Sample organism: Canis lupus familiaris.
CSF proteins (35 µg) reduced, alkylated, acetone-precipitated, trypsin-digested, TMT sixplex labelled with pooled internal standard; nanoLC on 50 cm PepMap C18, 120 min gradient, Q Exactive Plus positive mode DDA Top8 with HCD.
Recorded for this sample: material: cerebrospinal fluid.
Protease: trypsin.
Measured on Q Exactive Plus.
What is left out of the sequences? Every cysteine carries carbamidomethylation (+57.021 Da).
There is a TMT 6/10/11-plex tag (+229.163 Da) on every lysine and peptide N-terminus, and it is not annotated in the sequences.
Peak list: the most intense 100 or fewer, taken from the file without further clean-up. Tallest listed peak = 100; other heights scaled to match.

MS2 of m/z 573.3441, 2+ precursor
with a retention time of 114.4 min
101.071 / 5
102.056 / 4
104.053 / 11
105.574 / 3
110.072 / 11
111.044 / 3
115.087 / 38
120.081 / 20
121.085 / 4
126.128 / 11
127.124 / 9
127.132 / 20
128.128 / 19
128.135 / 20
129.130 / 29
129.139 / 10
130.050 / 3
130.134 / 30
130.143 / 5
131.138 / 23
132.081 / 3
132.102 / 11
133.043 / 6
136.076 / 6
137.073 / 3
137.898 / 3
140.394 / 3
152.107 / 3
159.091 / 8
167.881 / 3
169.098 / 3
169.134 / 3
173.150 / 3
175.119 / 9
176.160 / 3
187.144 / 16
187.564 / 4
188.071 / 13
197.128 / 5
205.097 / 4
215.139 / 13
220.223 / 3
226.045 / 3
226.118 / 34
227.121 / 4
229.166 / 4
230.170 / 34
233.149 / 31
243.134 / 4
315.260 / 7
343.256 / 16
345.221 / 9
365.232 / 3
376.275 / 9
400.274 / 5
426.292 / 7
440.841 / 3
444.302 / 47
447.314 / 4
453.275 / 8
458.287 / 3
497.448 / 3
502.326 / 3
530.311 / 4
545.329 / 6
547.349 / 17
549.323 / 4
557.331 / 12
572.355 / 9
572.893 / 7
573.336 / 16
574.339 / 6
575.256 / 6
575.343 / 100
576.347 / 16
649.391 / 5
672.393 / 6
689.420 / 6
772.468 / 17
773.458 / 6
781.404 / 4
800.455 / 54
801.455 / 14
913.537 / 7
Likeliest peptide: LTMPQLTL 0.99
Mods: only the fixed ones
Precursor mass error: +0.7 ppm
Share of listed intensity explained: 64%
Bond coverage: 7 of 7
Taxon: Canis lupus
Neutral mass: 1144.674 Da
Explained peaks: 575.343 is b3 | 800.455 is b5 | 444.302 is b2 | 230.170 is tag ion | 226.118 is PQ internal | 233.149 is y2 | 130.134 is reporter | 129.130 is reporter | 131.138 is reporter | 127.132 is reporter | 128.135 is reporter | 128.128 is reporter | 547.349 is a3 | 343.256 is b1 | 576.347 is b3 iso1 | 801.455 is b5 iso1 | 215.139 is y2-H2O | 557.331 is b3-H2O | 104.053 is imm. M | 126.128 is reporter | 132.102 is y1 | 129.139 is reporter | 127.124 is reporter | 913.537 is b6 | 426.292 is b2-H2O | 315.260 is a1 | 672.393 is b4 | 130.143 is reporter | 101.071 is imm. Q | 227.121 is PQ internal iso1